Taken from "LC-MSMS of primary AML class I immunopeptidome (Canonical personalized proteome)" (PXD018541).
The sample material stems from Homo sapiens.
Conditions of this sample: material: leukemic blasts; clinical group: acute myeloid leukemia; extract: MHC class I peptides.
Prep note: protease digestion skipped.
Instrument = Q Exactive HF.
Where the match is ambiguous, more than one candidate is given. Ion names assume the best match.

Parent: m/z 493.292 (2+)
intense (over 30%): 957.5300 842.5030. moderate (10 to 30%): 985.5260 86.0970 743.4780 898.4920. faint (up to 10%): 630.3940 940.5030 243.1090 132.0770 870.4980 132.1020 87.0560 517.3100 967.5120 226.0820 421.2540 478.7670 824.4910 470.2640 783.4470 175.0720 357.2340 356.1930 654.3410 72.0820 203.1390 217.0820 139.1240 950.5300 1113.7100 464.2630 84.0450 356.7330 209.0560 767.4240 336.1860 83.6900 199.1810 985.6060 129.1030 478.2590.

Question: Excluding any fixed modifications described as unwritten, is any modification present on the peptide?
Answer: Negative.

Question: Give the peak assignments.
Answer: 86.0970 immonium L/I, 743.4780 y7, 630.3940 y6, 243.1090 b2, 132.1020 y1, 87.0560 a1, 517.3100 y5, 226.0820 b2-NH3, 783.4470 b7, 356.1930 b3, 203.1390 y2, 84.0450 immonium Q-NH3

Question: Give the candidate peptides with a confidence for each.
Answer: NQLIRASAL (confident, 99%)